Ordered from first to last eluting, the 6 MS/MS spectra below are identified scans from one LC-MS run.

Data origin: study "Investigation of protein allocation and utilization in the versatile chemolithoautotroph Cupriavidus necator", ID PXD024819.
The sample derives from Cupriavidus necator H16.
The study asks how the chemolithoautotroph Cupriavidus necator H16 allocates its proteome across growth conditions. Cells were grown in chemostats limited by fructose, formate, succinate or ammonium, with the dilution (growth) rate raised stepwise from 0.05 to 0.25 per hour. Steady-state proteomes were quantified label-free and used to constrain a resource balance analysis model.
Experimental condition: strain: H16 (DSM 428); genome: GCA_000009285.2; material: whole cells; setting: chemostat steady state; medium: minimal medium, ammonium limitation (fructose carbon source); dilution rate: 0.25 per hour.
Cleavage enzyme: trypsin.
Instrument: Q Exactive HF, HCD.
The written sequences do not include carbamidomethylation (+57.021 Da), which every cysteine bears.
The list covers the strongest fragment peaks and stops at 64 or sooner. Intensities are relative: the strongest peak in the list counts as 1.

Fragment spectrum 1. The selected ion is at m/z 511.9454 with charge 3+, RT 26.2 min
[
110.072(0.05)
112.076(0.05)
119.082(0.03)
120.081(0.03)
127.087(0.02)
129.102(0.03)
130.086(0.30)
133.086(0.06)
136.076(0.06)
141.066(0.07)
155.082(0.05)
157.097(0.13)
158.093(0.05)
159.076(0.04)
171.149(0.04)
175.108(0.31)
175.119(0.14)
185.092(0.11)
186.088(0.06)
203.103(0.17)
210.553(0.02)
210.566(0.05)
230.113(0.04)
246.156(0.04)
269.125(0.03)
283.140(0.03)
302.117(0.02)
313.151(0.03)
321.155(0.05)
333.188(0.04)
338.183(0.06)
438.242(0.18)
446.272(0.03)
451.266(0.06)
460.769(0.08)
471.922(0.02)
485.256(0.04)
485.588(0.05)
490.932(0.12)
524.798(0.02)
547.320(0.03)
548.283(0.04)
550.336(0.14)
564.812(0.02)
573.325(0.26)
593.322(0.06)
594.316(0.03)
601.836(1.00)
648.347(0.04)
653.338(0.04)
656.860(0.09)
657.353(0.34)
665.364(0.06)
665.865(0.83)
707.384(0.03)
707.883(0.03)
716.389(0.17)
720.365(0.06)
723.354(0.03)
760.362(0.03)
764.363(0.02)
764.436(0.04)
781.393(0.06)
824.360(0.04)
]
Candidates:
1. TTQGPQRVDVIYR at M+1: firm, 99%
Labelled peaks: y(1) 175.119, y(2) 338.183, y(3) 451.266, y(4) 550.336, y(5) 665.364, y(5)++ 333.188, y(6) 764.436, y(7)++ 460.769, y(8)++ 524.798, y(9)++ 573.325, y(10)++ 601.836, y(11)++ 665.865, y(12)++ 716.389, b(2) 203.103, y(1)-NH3 158.093, y(2)-NH3 321.155, y(9)-NH3++ 564.812, y(10)-NH3++ 593.322, y(11)-H2O++ 656.860, y(11)-NH3++ 657.353, y(12)-H2O++ 707.384, y(12)-NH3++ 707.883, b(2)-H2O 185.092, b(3)-H2O 313.151, a(2) 175.108, GP-CO internal 127.087, GP internal 155.082, QG internal 186.088, TQ internal 230.113, QGP internal 283.140, Y immonium 136.076

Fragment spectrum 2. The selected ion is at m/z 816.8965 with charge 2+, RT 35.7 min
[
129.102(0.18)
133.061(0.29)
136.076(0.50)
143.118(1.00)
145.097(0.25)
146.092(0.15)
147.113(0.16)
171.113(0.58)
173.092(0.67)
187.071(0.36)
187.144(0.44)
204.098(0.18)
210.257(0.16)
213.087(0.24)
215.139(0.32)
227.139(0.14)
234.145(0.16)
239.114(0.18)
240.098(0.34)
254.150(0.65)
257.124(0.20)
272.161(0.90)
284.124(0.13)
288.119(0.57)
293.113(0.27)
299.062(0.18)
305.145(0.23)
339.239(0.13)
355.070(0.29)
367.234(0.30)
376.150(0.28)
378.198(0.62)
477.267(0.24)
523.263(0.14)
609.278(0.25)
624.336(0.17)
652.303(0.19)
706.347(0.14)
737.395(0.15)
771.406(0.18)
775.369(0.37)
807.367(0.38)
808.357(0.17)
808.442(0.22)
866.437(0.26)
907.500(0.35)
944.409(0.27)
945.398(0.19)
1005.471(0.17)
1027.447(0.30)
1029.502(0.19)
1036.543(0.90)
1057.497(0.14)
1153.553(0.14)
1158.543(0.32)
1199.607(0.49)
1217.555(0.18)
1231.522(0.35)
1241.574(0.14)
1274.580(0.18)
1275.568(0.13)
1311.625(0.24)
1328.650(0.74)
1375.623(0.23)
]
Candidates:
1. GITINTAHVEYETAN: firm, 99%
Labelled peaks: y(1) 133.061, y(2) 204.098, y(3) 305.145, b(2) 171.113, b(3) 272.161, b(9) 907.500, b(10) 1036.543, b(11) 1199.607, b(12) 1328.650, y(2)-NH3 187.071, y(3)-NH3 288.119, y(8)-H2O 944.409, y(8)-NH3 945.398, y(11)-NH3 1231.522, b(3)-H2O 254.150, b(4)-H2O 367.234, b(12)-NH3 1311.625, b(13)-H2O++ 706.347, a(2) 143.118, TA-CO internal 145.097, TA internal 173.092, IT-CO internal 187.144, IT internal 215.139, EY internal 293.113, Y immonium 136.076

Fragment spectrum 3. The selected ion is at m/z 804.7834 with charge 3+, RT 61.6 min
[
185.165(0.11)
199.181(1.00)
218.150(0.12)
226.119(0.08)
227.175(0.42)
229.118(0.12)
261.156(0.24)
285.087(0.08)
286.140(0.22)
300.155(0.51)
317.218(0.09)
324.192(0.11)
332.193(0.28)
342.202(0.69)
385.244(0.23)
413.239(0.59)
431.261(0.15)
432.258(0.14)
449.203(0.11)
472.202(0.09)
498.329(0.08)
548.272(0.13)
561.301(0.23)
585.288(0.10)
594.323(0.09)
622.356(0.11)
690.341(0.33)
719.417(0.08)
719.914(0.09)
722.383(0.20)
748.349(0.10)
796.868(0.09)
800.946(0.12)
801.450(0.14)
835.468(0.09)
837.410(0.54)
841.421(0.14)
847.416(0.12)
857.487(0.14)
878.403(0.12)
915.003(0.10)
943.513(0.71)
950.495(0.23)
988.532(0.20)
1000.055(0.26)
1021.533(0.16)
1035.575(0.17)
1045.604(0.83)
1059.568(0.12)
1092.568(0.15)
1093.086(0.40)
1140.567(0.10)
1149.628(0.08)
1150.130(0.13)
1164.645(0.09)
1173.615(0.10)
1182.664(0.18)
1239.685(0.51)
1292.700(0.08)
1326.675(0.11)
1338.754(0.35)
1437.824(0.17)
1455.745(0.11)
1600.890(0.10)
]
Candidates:
1. ILDAIGDLYVVGHPLIGAYVANK at M+1: firm, 99%
Labelled peaks: y(2) 261.156, y(3) 332.193, y(4) 431.261, y(5) 594.323, y(7) 722.383, y(8) 835.468, y(10) 1045.604, y(11) 1182.664, y(12) 1239.685, y(13) 1338.754, y(14) 1437.824, y(14)++ 719.417, y(15) 1600.890, y(15)++ 800.946, y(16)++ 857.487, y(17)++ 915.003, y(18)++ 943.513, y(19)++ 1000.055, y(20)++ 1035.575, y(21)++ 1093.086, y(22)++ 1149.628, b(2) 227.175, b(3) 342.202, b(4) 413.239, b(3)-H2O 324.192, a(2) 199.181, a(4) 385.244, LD internal 229.118, IGD internal 286.140, LDA internal 300.155, GDLY internal 449.203, y(14)++ isotope 719.914, y(15)++ isotope 801.450, y(22)++ isotope 1150.130

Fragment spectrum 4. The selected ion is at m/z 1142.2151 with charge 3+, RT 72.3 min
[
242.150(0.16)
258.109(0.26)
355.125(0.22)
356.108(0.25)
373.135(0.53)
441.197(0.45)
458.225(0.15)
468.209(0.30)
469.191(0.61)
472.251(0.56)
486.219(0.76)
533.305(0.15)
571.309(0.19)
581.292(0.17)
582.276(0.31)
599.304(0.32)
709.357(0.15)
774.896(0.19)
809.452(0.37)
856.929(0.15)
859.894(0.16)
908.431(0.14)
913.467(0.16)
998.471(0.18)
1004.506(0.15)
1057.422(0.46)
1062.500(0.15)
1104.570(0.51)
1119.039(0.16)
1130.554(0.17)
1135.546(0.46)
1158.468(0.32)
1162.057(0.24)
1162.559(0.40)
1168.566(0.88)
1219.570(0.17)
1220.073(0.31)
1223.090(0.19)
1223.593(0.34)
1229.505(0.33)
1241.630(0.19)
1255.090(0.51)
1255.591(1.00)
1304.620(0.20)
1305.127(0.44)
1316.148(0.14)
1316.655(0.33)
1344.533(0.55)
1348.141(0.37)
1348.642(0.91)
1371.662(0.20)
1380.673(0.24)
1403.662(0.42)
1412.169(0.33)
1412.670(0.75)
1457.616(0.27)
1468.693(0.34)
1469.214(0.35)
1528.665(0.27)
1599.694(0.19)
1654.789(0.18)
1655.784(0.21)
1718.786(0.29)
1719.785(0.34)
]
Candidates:
1. QEDLIQSVADSLQYISYYHPM[Oxidation]DYITSLGR at M+3: firm, 98%
Labelled peaks: y(5) 533.305, y(7) 809.452, y(10) 1168.566, y(12) 1468.693, y(14) 1718.786, y(14)++ 859.894, y(19)++ 1162.057, y(20)++ 1219.570, y(21)++ 1255.090, y(22)++ 1304.620, y(23)++ 1348.141, y(24)++ 1412.169, b(2) 258.109, b(3) 373.135, b(4) 486.219, b(5) 599.304, b(8) 913.467, y(10)-CH4SO 1104.570, y(11)-CH4SO 1241.630, y(14)-CH4SO 1654.789, y(21)-CH4SO++ 1223.090, y(23)-CH4SO++ 1316.148, y(24)-NH3++ 1403.662, b(3)-H2O 355.125, b(3)-NH3 356.108, b(4)-H2O 468.209, b(4)-NH3 469.191, b(5)-H2O 581.292, b(5)-NH3 582.276, b(6)-H2O 709.357, a(4) 458.225, a(5) 571.309, precursor-NH3+++ 1135.546, IQ internal 242.150, y(19)++ isotope 1162.559, y(20)++ isotope 1220.073, y(21)-CH4SO++ isotope 1223.593, y(21)++ isotope 1255.591, y(22)++ isotope 1305.127, y(23)-CH4SO++ isotope 1316.655, y(23)++ isotope 1348.642, y(24)++ isotope 1412.670, y(14)-CH4SO isotope 1655.784, y(14) isotope 1719.785

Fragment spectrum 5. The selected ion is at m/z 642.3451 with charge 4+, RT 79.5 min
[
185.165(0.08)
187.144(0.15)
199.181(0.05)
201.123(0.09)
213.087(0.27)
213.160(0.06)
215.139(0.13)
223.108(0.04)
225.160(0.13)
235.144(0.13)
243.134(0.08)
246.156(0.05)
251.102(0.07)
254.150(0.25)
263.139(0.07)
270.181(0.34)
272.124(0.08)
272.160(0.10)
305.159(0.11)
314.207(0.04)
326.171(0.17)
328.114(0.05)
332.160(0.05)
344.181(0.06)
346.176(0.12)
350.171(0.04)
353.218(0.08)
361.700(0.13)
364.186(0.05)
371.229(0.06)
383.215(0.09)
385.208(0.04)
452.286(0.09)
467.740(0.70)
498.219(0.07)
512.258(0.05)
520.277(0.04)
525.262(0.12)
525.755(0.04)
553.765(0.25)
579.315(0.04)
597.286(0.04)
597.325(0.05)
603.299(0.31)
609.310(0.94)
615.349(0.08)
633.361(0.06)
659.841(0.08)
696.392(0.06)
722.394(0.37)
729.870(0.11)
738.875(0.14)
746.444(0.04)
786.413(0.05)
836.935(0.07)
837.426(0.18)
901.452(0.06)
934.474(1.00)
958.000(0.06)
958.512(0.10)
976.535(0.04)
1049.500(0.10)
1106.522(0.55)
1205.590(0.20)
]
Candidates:
1. GLVYSIIETLGTLVGDPDLPEHAR at M+1: firm, 99%
Labelled peaks: y(2) 246.156, y(3) 383.215, y(4) 512.258, y(5) 609.310, y(5)++ 305.159, y(6) 722.394, y(6)++ 361.700, y(7) 837.426, y(8) 934.474, y(8)++ 467.740, y(9) 1049.500, y(10) 1106.522, y(10)++ 553.765, y(11) 1205.590, y(11)++ 603.299, y(12)++ 659.841, y(14)++ 738.875, b(3) 270.181, b(5) 520.277, b(6) 633.361, b(7) 746.444, b(9) 976.535, y(14)-H2O++ 729.870, y(15)-H2O++ 786.413, y(16)-H2O++ 836.935, y(17)-H2O++ 901.452, y(18)-H2O++ 958.000, b(6)-H2O 615.349, LV-CO internal 185.165, TL-CO internal 187.144, SI internal 201.123, DP internal 213.087, LV internal 213.160, TL internal 215.139, YS-CO internal 223.108, VY-CO internal 235.144, IE internal 243.134, YS internal 251.102, TLG-H2O internal 254.150, VY internal 263.139, VGD internal 272.124, TLG internal 272.160, SII internal 314.207, PDL internal 326.171, DPD internal 328.114, VYS-H2O internal 332.160, IET internal 344.181, YSI-H2O internal 346.176, VYS internal 350.171, YSI internal 364.186, GTLV internal 371.229, LVGD internal 385.208

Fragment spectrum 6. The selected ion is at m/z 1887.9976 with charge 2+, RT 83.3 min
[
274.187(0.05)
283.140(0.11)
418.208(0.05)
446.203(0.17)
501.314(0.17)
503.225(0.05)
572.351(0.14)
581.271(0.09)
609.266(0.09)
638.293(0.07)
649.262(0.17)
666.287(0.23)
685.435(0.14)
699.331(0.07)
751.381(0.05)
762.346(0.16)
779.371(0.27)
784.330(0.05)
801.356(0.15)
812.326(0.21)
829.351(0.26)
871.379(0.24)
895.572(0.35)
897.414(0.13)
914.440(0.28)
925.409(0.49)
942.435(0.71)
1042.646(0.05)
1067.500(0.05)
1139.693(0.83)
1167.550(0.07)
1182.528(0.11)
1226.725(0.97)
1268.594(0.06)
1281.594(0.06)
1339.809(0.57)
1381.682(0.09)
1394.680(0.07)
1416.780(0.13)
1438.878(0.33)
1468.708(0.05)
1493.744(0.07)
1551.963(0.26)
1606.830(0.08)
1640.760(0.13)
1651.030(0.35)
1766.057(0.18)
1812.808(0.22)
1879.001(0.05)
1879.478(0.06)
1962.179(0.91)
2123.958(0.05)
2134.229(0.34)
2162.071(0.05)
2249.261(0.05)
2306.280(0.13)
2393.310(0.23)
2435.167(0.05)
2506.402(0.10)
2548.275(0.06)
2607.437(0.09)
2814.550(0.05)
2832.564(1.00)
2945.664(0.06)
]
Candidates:
1. YPANYGYIPQTLSGDGDPVDVLVLSPFPILAGAVVR at M+1: firm, 99%
Labelled peaks: y(2) 274.187, y(5) 501.314, y(6) 572.351, y(7) 685.435, y(9) 895.572, y(10) 1042.646, y(11) 1139.693, y(12) 1226.725, y(13) 1339.809, y(14) 1438.878, y(15) 1551.963, y(16) 1651.030, y(17) 1766.057, y(19) 1962.179, y(21) 2134.229, y(22) 2249.261, y(23) 2306.280, y(24) 2393.310, y(25) 2506.402, y(26) 2607.437, y(28) 2832.564, y(28)++ 1416.780, b(4) 446.203, b(5) 609.266, b(6) 666.287, b(7) 829.351, b(8) 942.435, b(10) 1167.550, b(11) 1268.594, b(12) 1381.682, b(13) 1468.708, b(15) 1640.760, b(17) 1812.808, b(20) 2123.958, b(23) 2435.167, b(24) 2548.275, y(28)-H2O 2814.550, b(6)-NH3 649.262, b(7)-NH3 812.326, b(8)-NH3 925.409, a(4) 418.208, a(5) 581.271, a(6) 638.293, a(7) 801.356, a(8) 914.440, PAN internal 283.140, PANYG internal 503.225